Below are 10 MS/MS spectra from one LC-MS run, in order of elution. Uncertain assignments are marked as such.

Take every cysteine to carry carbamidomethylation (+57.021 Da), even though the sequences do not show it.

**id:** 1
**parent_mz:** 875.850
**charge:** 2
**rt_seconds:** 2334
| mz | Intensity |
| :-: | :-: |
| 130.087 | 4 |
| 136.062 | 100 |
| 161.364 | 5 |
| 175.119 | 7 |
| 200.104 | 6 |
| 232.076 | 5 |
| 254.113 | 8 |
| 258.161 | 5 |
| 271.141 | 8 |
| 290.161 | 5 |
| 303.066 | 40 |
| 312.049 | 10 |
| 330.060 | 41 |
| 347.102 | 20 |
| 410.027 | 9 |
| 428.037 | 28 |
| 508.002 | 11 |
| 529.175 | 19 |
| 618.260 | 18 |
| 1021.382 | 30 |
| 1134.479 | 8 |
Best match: QAACDALGCADTY[+79.9663]VR 80%; else QAACDALGCADT[+79.9663]YVR 10%
Explained peaks, taking the likeliest candidate:
- y8, 1021.38
- ACD internal, 347.10
- b5-NH3, 529.18
- y4, 618.26
- b3-NH3, 254.11
- b3, 271.14
- y1, 175.12
- b2, 200.10

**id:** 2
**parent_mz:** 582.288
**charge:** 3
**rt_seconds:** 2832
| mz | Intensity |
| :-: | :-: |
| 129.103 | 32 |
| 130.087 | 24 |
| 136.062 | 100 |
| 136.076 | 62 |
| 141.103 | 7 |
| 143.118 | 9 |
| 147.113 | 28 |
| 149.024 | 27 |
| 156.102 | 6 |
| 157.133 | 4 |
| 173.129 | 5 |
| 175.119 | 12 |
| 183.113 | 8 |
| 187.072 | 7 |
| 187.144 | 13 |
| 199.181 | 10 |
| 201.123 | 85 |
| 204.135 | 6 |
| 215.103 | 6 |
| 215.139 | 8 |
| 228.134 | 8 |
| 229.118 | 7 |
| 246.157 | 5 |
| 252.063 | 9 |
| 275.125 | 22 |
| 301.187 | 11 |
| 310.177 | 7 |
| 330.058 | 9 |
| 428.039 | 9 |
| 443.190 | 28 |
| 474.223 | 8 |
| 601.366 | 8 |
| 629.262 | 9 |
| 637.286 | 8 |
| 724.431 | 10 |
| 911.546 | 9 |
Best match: HHQAYVT[+79.9663]NLNNLIK 85%; else HHQAY[+79.9663]VTNLNNLIK 10%
Explained peaks, taking the likeliest candidate:
- imm Y, 136.08
- y1-H2O, 129.10
- y1, 147.11
- y1-NH3, 130.09
- b2, 275.13
- y3(2+), 187.14
- y5(2+), 301.19
- b4, 474.22
- b5, 637.29
- y5, 601.37

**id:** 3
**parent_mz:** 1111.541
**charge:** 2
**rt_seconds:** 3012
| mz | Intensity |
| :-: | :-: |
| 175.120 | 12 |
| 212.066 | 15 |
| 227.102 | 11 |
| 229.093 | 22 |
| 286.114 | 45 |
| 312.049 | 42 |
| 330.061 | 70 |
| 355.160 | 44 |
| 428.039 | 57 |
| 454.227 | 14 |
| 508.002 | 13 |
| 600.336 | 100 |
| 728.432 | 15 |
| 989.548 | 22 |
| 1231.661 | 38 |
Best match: NNGFDGTDAVLEFNKPEQVK 90%
Explained peaks:
- y5, 600.34
- b3, 286.11
- PEQ internal, 355.16
- y10, 1231.66
- b2, 229.09
- y8, 989.55
- y6, 728.43
- b2-NH3, 212.07
- PEQV internal, 454.23
- PE internal, 227.10

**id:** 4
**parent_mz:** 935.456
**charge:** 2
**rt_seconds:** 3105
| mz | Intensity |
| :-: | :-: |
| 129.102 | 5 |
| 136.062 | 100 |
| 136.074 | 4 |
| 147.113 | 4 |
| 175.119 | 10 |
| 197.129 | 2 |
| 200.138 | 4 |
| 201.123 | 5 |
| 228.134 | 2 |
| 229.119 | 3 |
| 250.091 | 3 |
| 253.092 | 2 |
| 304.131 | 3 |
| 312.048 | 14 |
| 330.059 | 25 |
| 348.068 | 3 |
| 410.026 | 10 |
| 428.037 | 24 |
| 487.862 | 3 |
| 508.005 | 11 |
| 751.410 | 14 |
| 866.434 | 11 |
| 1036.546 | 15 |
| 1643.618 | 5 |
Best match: GVM[+15.9949]TDSGAVAVDTGIFTGR 90%
Explained peaks:
- y10, 1036.55
- y7, 751.41
- y8, 866.43
- y1, 175.12
- a2, 129.10
- b3, 304.13
- GAV internal, 228.13

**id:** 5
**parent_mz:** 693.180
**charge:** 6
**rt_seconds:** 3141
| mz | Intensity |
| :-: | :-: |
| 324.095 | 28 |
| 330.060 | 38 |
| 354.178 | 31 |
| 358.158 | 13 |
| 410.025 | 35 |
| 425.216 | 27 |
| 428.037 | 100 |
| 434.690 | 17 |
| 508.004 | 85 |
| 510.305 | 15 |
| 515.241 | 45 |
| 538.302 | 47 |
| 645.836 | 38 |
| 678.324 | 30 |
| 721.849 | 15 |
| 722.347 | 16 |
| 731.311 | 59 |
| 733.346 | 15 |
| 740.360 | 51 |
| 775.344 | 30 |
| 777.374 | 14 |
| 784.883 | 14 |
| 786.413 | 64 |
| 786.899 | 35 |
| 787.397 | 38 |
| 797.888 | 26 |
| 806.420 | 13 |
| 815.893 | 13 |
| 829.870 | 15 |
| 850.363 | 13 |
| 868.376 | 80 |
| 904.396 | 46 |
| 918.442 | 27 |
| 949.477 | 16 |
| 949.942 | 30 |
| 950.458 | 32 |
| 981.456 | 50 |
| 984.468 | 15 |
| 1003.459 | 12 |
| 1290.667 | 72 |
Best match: TDVPQGAAILGAISGAHHVHQM[+15.9949]AEHYGVPVILHTDHCAK 60%; else other 40%
Explained peaks:
- y7, 868.38
- y11, 1290.67
- y6, 731.31
- b8, 740.36
- y8, 981.46
- PQGAAI internal, 538.30
- y4, 515.24
- y11(2+), 645.84
- PQGA internal, 354.18
- PQGAA internal, 425.22
- y7(2+), 434.69
- b8-H2O, 722.35
- y7-H2O, 850.36

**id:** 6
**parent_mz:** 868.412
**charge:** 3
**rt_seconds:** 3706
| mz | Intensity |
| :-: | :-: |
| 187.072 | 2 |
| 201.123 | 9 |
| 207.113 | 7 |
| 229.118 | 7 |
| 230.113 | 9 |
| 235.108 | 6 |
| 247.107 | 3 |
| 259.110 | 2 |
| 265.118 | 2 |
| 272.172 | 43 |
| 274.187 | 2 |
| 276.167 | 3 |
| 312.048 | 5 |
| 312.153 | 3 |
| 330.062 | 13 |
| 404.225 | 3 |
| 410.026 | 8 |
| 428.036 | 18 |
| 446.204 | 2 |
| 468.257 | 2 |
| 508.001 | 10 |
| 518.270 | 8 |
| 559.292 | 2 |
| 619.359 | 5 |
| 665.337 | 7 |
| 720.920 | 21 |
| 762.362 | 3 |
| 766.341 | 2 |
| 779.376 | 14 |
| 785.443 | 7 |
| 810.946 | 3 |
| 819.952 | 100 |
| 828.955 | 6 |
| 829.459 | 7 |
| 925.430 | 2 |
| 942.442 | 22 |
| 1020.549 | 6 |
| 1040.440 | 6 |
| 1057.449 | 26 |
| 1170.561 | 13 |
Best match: AYTQIYSGYGESLIDYNFNQTR 90%
Explained peaks:
- y7, 942.44
- y6, 779.38
- y9, 1170.56
- y4, 518.27
- y5, 665.34
- a2, 207.11
- b2, 235.11
- y8-NH3, 1040.44
- y2, 276.17
- y3, 404.23
- b5-H2O, 559.29
- b4-H2O, 446.20

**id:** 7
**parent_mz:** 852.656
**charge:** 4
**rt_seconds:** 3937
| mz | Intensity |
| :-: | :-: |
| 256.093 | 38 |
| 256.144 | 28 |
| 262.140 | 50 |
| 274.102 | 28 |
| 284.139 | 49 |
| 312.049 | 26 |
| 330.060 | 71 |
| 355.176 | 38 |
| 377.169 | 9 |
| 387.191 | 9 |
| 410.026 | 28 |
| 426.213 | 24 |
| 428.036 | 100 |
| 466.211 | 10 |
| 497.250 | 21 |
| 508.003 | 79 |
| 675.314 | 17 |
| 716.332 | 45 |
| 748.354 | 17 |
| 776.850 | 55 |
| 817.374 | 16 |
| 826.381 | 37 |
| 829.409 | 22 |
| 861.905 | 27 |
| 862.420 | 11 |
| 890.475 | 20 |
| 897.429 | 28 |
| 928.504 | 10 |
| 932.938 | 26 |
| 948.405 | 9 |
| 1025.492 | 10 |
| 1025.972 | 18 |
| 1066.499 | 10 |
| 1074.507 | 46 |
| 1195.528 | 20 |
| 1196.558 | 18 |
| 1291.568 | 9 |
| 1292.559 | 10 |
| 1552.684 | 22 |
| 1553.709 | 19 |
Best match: DSAINEGFNIAQPWAAAVGSGRPFSGNTGSADDK 90%
Explained peaks:
- y16(2+), 776.85
- y2, 262.14
- PW internal, 284.14
- y22(2+), 1074.51
- b3-H2O, 256.09
- PWA internal, 355.18
- y17(2+), 826.38
- PW-CO internal, 256.14
- b3, 274.10
- y19(2+), 897.43
- y18(2+), 861.91
- y20(2+), 932.94
- PWAA internal, 426.21
- y16, 1552.68
- PWAAA internal, 497.25
- y12, 1195.53
- y21(2+), 1025.97
- y15(2+), 748.35
- y17-H2O(2+), 817.37
- y3, 377.17
- b9, 948.41
- b4, 387.19

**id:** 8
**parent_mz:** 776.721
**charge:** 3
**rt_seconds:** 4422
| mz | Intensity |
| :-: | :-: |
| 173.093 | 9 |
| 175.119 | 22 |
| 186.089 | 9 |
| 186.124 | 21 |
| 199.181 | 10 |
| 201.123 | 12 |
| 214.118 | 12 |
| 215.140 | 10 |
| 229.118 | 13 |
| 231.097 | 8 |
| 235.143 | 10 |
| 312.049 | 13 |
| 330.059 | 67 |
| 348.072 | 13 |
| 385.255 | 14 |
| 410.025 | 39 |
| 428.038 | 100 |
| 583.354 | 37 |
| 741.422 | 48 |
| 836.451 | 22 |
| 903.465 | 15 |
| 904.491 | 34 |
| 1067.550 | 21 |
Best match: AS[+79.9663]PSLLDGIVVEYYGTPTPLR 70%; else ASPS[+79.9663]LLDGIVVEYYGTPTPLR 20%
Explained peaks, taking the likeliest candidate:
- y7, 741.42
- y5, 583.35
- y8, 904.49
- b9-H3PO4, 836.45
- y1, 175.12
- y9, 1067.55
- y3, 385.26
- y4-NH3(2+), 235.14

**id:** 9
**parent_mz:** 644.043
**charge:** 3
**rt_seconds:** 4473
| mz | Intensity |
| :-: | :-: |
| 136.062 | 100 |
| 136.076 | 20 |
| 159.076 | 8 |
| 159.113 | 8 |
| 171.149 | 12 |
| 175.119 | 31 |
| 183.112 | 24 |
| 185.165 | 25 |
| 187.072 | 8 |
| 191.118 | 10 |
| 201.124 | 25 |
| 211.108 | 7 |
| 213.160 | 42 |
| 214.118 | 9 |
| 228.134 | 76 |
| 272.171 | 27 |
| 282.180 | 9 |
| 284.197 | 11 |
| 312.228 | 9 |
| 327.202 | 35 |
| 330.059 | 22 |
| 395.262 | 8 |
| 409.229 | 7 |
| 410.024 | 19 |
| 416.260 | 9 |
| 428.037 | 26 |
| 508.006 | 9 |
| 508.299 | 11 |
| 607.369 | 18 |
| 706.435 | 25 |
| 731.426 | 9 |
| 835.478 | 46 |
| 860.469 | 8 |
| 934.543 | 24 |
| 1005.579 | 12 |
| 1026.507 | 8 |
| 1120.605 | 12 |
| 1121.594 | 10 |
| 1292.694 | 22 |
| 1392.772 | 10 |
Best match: INVLVVTADAVEVVVHPR 99%
Explained peaks:
- b2, 228.13
- y7, 835.48
- VL internal, 213.16
- b3, 327.20
- y1, 175.12
- y2, 272.17
- VL-CO internal, 185.17
- VT internal, 201.12
- y6, 706.44
- VT-H2O internal, 183.11
- y8, 934.54
- y12, 1292.69
- y5, 607.37
- y10, 1120.61
- y9, 1005.58
- y4, 508.30
- VLV internal, 312.23
- NV internal, 214.12
- AD internal, 187.07
- AD-CO internal, 159.08
- b2-NH3, 211.11
- y3, 409.23

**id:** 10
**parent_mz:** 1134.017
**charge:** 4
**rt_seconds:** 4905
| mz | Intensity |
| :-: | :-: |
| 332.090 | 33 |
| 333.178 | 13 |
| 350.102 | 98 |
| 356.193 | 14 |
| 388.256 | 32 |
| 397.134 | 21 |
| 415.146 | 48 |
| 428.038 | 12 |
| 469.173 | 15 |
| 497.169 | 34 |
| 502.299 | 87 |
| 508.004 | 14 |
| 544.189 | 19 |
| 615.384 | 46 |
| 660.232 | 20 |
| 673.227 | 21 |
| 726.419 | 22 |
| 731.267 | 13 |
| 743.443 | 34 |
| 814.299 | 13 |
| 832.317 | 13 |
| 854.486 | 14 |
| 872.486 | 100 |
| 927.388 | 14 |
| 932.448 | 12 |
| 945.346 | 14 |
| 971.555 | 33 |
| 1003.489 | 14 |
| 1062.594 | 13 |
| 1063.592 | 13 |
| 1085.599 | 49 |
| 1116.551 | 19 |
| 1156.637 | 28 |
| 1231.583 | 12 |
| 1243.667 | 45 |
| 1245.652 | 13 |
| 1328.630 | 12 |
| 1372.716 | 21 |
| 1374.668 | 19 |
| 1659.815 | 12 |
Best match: DSM[+15.9949]FYATLEEAIDAAREEFLANNPDSDEESANVEQLNIQK 90%
Explained peaks:
- y7, 872.49
- b3, 350.10
- y4, 502.30
- y9, 1085.60
- PDSD internal, 415.15
- y5, 615.38
- y11, 1243.67
- b4, 497.17
- y6, 743.44
- y8, 971.56
- b3-H2O, 332.09
- y3, 388.26
- y10, 1156.64
- y6-NH3, 726.42
- y12, 1372.72
- b5, 660.23
- PDSDE internal, 544.19
- a4, 469.17
- QLN internal, 356.19
- b8-H2O, 927.39
- b6, 731.27
- b7, 832.32

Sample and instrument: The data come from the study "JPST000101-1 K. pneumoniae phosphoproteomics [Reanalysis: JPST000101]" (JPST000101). Sampled organism(s): Klebsiella pneumoniae. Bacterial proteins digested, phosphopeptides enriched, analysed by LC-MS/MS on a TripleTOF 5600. Sample details: extract: phosphopeptide enrichment. Digestion enzyme: trypsin. MS instrument: TripleTOF 5600.